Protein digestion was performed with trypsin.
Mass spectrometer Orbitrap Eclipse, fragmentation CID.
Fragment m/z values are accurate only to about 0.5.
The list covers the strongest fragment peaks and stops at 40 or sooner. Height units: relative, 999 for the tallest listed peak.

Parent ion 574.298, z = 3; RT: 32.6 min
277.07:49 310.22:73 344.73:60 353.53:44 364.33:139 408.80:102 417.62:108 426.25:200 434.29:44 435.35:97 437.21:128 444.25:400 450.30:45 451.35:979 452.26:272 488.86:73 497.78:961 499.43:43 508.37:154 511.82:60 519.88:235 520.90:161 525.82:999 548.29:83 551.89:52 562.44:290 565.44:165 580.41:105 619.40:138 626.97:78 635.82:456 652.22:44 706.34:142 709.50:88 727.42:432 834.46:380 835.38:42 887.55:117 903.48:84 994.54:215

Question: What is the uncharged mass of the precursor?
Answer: Evaluating 3 × (m/z − 1.00728) gives 1719.872 Da.

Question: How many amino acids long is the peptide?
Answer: The peptide has 9 residues.

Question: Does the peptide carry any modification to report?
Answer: Yes. The peptide carries the following: a TMTpro tag on the N-terminus, carbamidomethylation on C6 and a TMTpro tag on K9.

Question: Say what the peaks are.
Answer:
310.22 b3++
344.73 b4-H2O++
364.33 y3++
408.80 b5-H2O++
417.62 b5++
434.29 b1
435.35 y4-H2O++
444.25 y4++
451.35 y1
452.26 y1 M+1
488.86 b6-H2O++
497.78 b6++
499.43 y5-H2O++
508.37 y5++
548.29 b2
551.89 y6++
562.44 y2-H2O or b7-H2O++
580.41 y2
619.40 b3
626.97 b8-H2O++
635.82 b8++
706.34 b4
709.50 y3-H2O
727.42 y3
834.46 b5
835.38 b5 M+1
887.55 y4
994.54 b6

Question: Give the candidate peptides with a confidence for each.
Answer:
  [+304.2071]-ENASQC[+57.0215]FEK[+304.2071] | almost certain, 99%